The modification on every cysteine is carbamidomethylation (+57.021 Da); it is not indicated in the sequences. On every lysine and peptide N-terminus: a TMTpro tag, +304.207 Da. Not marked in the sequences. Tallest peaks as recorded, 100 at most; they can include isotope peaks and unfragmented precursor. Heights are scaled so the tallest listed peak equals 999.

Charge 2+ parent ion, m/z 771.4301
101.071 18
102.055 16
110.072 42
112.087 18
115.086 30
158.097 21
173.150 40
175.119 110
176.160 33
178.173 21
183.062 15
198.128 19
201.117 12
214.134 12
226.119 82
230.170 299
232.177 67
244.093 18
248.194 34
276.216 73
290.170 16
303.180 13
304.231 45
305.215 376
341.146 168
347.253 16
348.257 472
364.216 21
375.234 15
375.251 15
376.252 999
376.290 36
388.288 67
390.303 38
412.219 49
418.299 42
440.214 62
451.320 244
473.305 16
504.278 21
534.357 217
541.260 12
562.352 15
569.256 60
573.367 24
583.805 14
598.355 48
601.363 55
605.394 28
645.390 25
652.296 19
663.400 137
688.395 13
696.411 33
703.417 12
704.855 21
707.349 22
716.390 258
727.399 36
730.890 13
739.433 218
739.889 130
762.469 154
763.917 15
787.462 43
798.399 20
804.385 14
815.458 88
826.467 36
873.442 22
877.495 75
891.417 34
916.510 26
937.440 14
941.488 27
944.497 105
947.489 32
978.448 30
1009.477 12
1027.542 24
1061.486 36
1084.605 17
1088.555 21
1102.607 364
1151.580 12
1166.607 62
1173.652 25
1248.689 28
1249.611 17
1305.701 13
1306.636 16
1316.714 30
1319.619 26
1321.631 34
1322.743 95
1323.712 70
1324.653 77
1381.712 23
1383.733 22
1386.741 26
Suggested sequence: APQDVEM(+15.99)K
Certainty: confident, 99%
Modifications: oxidation on M7
Elemental formula: C54[13C]14H114N12[15N]4O21S
Error: +2.6 ppm
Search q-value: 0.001
Precursor neutral mass: 1540.846 Da
Peak annotations:
  101.07 imm Q
  102.06 imm E
  305.22 tag ion
  341.15 internal PQD
  348.26 a1
  376.25 b1
  440.21 internal PQDV
  451.32 y1
  473.31 b2
  534.36 y2-CH4SO
  569.26 internal PQDVE
  573.37 a3
  583.81 y7++
  598.36 y2
  601.36 b3
  663.40 y3-CH4SO
  688.40 a4
  716.39 b4
  727.40 y3
  739.43 prec-CH4SO++
  762.47 y4-CH4SO
  787.46 a5
  815.46 b5
  826.47 y4
  877.50 y5-CH4SO
  916.51 a6
  941.49 y5
  944.50 b6
  1027.54 b7-CH4SO
  1102.61 y7-CH4SO
  1166.61 y7

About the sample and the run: Sampled organism(s): Homo sapiens. Experimental condition: strain: HepaRG. Enzymatic digestion was performed using trypsin.